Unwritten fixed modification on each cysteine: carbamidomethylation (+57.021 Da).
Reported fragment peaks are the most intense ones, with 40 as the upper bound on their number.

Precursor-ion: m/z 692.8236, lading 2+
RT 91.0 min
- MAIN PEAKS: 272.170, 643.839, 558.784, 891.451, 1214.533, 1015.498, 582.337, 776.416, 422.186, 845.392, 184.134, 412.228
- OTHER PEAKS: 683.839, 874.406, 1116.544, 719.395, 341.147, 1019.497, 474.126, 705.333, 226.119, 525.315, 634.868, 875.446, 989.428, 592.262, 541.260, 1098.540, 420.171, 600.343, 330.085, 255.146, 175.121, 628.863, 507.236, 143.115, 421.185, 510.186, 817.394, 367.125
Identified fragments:
y1: 175.121
y2: 272.170
y7: 817.394
y8: 874.406
y9: 989.428
y11: 1214.533
b7: 705.333
b9: 875.446
y2-NH3: 255.146
y4-H3PO4: 412.228
y5-H3PO4: 525.315
y6-H3PO4: 582.337
y7-H3PO4: 719.395
y8-H3PO4: 776.416
y9-H3PO4: 891.451
y10-H3PO4: 1019.497
y11-H3PO4: 1116.544
y11-H3PO4++: 558.784
b11-H3PO4: 1015.498
prec-H3PO4++: 643.839
int. PQ: 226.119
int. PQD: 341.147
Call: GLPQDGHGIAS[+79.9663]PR (very strong, 99%)
Modified residues: phosphorylation on S11
Theoretical neutral mass: 1383.6296 Da
Share of listed intensity explained: 74%
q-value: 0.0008
Neutral mass: 1383.633 Da
Residues whose order the peaks leave open: G1-L2, P3-Q4, G8-I9, A10-S11

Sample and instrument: The study looks for phosphoproteins that act downstream of SnRK2 protein kinases in abscisic acid (ABA) signalling in the moss Physcomitrella patens. Phosphoproteomes of a SnRK2 quadruple knockout mutant were measured by label-free LC-MS/MS, presumably alongside wild type. Phosphopeptide analysis by LC-MS/MS on a TripleTOF 5600; identification with Mascot and label-free quantification with Skyline. Sample conditions: organism: Physcomitrella patens. The proteins had been digested by trypsin. MS instrument: TripleTOF 5600.